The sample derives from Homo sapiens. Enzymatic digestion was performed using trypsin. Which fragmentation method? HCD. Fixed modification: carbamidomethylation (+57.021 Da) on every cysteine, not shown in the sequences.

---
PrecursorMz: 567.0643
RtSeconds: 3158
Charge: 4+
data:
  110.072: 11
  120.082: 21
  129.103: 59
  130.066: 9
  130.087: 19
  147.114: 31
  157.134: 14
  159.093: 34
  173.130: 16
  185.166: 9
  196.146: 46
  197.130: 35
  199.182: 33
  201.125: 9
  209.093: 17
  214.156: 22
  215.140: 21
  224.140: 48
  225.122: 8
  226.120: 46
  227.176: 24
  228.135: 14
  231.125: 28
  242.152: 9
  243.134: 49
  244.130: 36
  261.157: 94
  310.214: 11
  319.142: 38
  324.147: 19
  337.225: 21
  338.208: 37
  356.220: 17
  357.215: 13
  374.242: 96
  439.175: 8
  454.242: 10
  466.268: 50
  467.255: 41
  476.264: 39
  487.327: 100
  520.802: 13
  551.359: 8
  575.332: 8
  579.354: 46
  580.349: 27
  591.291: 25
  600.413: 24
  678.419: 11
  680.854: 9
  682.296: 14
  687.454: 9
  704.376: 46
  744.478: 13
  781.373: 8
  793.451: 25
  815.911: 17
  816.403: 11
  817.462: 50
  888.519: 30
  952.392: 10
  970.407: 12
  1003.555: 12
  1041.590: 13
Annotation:
- 110.072: Imm-H
- 129.103: y1-H2O
- 130.087: y1-NH3
- 147.114: y1
- 159.093: Imm-W
- 173.130: internal SL-CO
- 199.182: internal LL-CO
- 201.125: internal SL
- 214.156: a2
- 215.140: internal LE-CO
- 224.140: b2-H2O
- 225.122: b2-NH3
- 227.176: internal LL
- 228.135: internal LN
- 242.152: b2
- 243.134: internal LE
- 244.130: y2-NH3
- 261.157: y2
- 324.147: internal HW
- 337.225: b3-H2O
- 338.208: b3-NH3
- 356.220: internal LLE
- 357.215: y3-NH3
- 374.242: y3
- 439.175: internal HWN(+0.98)
- 466.268: b4-H2O
- 467.255: b4-NH3
- 487.327: y4
- 579.354: b5-H2O
- 600.413: y5
- 678.419: b6-H2O
- 680.854: b11-NH3++
- 793.451: b7-H2O
- 888.519: y9
- 1003.555: y10
Sequence: QLLELVDKHWN(+0.98)GSGSLLLNK
How sure: 90%
Formula: C102H165N27O31; Precursor error: +5.1 ppm; Bond coverage: 8 of 19; Protein match: Leucine-rich repeat-containing protein 36 (LRRC36, Q1X8D7); Residues: 531-550; Residues whose order the peaks leave open: Q1-L2, L3-W10, G12-S15